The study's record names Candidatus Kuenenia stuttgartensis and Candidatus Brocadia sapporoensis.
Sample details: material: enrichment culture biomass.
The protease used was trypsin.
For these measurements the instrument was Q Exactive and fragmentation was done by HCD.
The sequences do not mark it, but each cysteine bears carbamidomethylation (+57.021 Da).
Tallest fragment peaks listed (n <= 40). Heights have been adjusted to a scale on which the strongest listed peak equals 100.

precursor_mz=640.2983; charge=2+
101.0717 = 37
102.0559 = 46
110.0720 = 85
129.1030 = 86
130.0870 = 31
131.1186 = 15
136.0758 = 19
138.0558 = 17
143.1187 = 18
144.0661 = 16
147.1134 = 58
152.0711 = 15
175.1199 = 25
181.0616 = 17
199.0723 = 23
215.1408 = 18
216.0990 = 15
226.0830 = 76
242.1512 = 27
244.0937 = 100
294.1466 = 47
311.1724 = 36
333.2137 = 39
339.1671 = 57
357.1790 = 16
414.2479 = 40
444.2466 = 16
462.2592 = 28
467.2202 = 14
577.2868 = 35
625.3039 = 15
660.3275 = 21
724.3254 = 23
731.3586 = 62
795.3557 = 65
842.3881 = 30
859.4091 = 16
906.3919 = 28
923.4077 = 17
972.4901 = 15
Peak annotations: y1 +K (147.1134), y3 +SV (333.2137), y4 +E (462.2592), y5 +D (577.2868), y6 +M[Oxidation] (724.3254), y7 +A (795.3557), y8 +Q (923.4077), b2 +EN (244.0937), b3 +L (357.1790), y1-18 (129.1030), y1-17 (130.0870), y4-18 (444.2466), y7-64 (731.3586), y8-17 (906.3919), b2-18 (226.0830), b3-18 (339.1671), b4-18 (467.2202), a1 (102.0559), a2 (216.0990), internal LQ (242.1512), Imm-Q (101.0717)
Proposed peptide: ENLQAM[Oxidation]DESVK (0.99)
Calculated mass: 1278.5762 Da
Share of listed intensity explained: 64%
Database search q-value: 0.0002
Measured neutral mass: 1278.582 Da
Order not fixed by the main ion series: E1-N2, S9-V10